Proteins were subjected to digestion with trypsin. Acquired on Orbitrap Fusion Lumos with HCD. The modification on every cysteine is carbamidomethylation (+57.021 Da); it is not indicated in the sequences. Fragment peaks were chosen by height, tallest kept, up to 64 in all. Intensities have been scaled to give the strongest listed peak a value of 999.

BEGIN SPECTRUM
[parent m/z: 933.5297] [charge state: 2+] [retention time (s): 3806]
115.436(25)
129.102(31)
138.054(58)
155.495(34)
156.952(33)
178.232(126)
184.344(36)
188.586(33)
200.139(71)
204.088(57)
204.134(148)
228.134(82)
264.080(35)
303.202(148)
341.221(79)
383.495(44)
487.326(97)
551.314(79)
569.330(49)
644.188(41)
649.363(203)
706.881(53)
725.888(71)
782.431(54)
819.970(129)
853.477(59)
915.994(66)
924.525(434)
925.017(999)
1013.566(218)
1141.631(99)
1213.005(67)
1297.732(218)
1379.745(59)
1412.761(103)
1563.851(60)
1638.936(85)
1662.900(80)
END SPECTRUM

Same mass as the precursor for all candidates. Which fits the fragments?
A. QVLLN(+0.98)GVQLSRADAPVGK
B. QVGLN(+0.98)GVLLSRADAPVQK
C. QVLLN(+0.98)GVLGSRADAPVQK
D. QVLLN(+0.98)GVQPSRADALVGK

Candidate D: QVLLN(+0.98)GVQPSRADALVGK.

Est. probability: 99%
Assignments: 925.017: parent-NH3++ | 924.525: parent-H2O++ | 1297.732: y13 | 1013.566: y10 | 649.363: y13++ | 204.134: y2 | 303.202: y3 | 819.970: y16++ | 1412.761: y14 | 1141.631: y11 | 487.326: y5 | 1638.936: y16 | 228.134: b2 | 1662.900: b16 | 551.314: b5-H2O | 341.221: b3 | 200.139: a2 | 725.888: b14++ | 1563.851: b15 | 853.477: b8 | 1379.745: b13 | 782.431: b15++ | 706.881: y14++ | 569.330: b5 | 129.102: y1-H2O